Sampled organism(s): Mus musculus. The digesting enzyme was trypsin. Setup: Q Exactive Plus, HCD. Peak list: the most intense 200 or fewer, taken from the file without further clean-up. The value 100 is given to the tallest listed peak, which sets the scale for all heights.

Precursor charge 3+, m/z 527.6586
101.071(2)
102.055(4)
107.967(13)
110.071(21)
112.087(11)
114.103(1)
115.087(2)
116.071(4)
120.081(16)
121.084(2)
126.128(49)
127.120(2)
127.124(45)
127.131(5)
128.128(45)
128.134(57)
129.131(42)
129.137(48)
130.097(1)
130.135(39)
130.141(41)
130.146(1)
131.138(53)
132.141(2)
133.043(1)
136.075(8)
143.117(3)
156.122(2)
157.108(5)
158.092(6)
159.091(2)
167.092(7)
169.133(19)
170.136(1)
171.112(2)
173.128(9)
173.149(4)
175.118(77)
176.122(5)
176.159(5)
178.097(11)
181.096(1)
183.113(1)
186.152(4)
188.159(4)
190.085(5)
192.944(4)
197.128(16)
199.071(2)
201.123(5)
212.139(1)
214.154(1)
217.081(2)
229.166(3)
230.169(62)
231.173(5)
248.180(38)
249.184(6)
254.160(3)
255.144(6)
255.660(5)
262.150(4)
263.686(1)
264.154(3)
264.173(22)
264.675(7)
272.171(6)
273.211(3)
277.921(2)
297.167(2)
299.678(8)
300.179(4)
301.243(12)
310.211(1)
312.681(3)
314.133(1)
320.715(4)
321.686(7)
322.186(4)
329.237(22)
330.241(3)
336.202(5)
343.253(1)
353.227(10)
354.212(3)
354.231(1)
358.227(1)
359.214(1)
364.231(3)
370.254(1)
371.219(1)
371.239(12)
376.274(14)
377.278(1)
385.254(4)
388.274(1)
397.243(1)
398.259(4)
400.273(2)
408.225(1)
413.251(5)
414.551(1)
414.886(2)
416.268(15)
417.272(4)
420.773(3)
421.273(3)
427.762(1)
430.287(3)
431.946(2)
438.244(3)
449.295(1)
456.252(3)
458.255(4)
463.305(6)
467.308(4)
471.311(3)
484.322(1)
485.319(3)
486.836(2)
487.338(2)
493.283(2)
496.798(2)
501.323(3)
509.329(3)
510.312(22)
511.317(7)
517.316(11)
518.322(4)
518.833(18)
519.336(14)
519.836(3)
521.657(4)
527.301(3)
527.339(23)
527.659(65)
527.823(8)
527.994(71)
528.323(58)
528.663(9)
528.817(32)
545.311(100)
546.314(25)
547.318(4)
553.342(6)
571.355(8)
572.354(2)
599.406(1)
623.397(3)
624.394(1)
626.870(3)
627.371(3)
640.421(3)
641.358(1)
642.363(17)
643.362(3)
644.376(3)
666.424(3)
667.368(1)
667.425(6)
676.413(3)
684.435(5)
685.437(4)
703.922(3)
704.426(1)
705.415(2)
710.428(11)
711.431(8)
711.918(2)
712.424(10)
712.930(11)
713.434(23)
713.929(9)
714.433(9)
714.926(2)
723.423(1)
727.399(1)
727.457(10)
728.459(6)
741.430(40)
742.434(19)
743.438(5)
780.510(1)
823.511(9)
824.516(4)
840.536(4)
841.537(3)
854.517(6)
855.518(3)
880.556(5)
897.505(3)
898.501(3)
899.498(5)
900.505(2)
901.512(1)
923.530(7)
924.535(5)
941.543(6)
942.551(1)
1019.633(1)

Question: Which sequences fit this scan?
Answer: (tmt)-VSEPVLSLPVRR - 0.99

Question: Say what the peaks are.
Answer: 102.055 immonium E; 112.087 immonium R-NH3; 126.128 tag reporter; 127.120 tag reporter; 127.124 tag reporter; 127.131 tag reporter; 128.128 tag reporter; 128.134 tag reporter; 129.131 tag reporter; 129.137 tag reporter; 130.135 tag reporter; 130.141 tag reporter; 130.146 tag reporter; 131.138 tag reporter; 132.141 tag reporter 13C; 157.108 y1-H2O; 158.092 y1-NH3; 169.133 internal-PV-CO; 170.136 internal-PV-CO 13C; 173.128 internal-LS-CO; 175.118 y1; 176.122 y1 13C; 183.113 internal-LS-H2O; 197.128 internal-PV; 199.071 internal-SE-H2O; 201.123 internal-LS; 217.081 internal-SE; 230.169 intact tag; 231.173 intact tag 13C; 255.660 y4-NH3 2+; 264.173 y4 2+; 264.675 y4 2+ 13C; 301.243 a1; 310.211 internal-PVL; 314.133 internal-SEP; 320.715 y5 2+; 329.237 b1; 330.241 b1 13C; 353.227 internal-PVR; 354.231 internal-PVR 13C; 364.231 y6 2+; 388.274 a2; 397.243 internal-PVLS; 398.259 b2-H2O; 416.268 b2; 417.272 b2 13C; 420.773 y7 2+; 430.287 y3; 509.329 y4-H2O; 510.312 y4-NH3; 511.317 y4-NH3 13C; 517.316 a3; 518.322 a3 13C; 518.833 y9 2+; 519.336 y9 2+ 13C; 519.836 y9 2+ 13C2; 521.657 parent-H2O 3+; 527.659 parent 3+; 527.994 parent 3+ 13C; 528.323 parent 3+ 13C2; 545.311 b3; 546.314 b3 13C; 547.318 b3 13C2; 623.397 y5-NH3; 626.870 y11 2+; 627.371 y11 2+ 13C; 640.421 y5; 642.363 b4; 643.362 b4 13C; 710.428 y6-NH3; 711.431 y6-NH3 13C; 713.434 a5; 714.433 a5 13C; 723.423 b5-H2O; 727.457 y6; 728.459 y6 13C; 741.430 b5; 742.434 b5 13C; 743.438 b5 13C2; 823.511 y7-NH3; 824.516 y7-NH3 13C; 840.536 y7; 841.537 y7 13C; 854.517 b6; 855.518 b6 13C; 923.530 b7-H2O; 924.535 b7-H2O 13C; 941.543 b7; 942.551 b7 13C; 1019.633 y9-NH3

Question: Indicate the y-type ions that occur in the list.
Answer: y1, y3, y4, y5, y6, y7, y9 and y11.

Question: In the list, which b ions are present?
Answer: b1, b2, b3, b4, b5, b6 and b7.

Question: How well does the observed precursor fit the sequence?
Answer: That is an error of -4.6 ppm, since the calculated m/z is 527.6610.

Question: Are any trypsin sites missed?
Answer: Missed after R11; count 1.